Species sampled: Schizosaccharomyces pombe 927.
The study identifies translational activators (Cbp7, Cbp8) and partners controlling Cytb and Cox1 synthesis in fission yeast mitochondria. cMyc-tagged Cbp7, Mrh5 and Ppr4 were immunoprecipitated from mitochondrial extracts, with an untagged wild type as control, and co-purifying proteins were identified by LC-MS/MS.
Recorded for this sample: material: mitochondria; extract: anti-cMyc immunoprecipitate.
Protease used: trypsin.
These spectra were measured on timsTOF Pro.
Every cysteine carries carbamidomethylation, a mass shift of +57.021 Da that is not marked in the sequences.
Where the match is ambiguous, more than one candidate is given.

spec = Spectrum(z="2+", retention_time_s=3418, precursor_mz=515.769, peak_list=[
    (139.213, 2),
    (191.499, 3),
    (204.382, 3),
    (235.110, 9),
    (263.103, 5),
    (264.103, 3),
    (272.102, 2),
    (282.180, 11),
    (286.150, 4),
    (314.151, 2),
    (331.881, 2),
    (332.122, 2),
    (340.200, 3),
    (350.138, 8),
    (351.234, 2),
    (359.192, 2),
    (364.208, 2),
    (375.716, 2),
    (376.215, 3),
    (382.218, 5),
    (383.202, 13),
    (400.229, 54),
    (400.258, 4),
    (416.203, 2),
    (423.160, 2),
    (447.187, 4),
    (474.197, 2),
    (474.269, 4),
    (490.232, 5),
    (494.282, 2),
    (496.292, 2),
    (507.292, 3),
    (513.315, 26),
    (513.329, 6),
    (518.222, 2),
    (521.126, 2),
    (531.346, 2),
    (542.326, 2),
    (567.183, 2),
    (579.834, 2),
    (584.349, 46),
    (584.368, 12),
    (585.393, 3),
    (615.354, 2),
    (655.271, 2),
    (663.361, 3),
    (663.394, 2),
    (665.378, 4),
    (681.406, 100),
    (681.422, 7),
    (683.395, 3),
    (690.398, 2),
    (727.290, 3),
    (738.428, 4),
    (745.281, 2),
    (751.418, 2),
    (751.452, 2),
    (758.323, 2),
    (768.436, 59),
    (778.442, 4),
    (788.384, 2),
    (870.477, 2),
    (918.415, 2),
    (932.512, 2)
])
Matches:
  DFSPALPQR, probability 99%
Calculated monoisotopic mass: 1029.5243 Da; Cleavages seen: 5 of 8; Observed mass: 1029.523 Da
Peak assignments: 235.110 a2, 263.103 b2, 282.180 int PAL, 286.150 y2-NH3, 332.122 b3-H2O, 350.138 b3, 375.716 y7-H2O++, 382.218 y3-H2O, 383.202 y3-NH3, 400.229 y3, 447.187 b4, 490.232 a5, 496.292 y4-NH3, 507.292 int PALPQ, 513.315 y4, 518.222 b5, 584.349 y5, 681.406 y6, 751.418 y7-NH3, 768.436 y7